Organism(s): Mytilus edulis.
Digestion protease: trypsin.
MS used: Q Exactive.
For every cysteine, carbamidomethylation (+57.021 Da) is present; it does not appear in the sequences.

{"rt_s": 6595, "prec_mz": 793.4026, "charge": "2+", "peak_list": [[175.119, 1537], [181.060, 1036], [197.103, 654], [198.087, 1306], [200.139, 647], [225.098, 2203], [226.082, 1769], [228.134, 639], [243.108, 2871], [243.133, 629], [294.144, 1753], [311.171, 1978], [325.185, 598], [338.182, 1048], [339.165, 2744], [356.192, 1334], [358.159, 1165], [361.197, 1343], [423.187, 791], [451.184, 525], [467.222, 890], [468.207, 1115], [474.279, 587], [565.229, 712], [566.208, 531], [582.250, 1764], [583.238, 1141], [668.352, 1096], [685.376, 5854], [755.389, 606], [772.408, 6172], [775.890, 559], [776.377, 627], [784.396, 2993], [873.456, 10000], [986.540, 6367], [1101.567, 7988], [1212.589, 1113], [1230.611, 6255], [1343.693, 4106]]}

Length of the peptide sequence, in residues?
Number of residues: 13.

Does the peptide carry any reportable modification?
No modification to report.

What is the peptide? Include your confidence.
QNLEDLTSPNLWR
Confidence in the match: 0.99

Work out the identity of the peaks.
175.119,y1
200.139,int. NL-CO
225.098,b2-H2O
226.082,b2-NH3
228.134,int. NL
243.108,b2
243.133,int. LE
325.185,int. PNL
338.182,b3-H2O
339.165,b3-NH3
356.192,b3
358.159,int. LED
361.197,y2
467.222,b4-H2O
468.207,b4-NH3
474.279,y3
582.250,b5-H2O
583.238,b5-NH3
668.352,y5-NH3
685.376,y5
755.389,y6-NH3
772.408,y6
784.396,parent-H2O++
873.456,y7
986.540,y8
1101.567,y9
1212.589,y10-H2O
1230.611,y10
1343.693,y11

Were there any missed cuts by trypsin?
Count: 0.

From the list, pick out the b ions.
b2 and b3.

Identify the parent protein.
AQP4 (MEDL_45164, A0A8S3TG22), residues 7 to 19.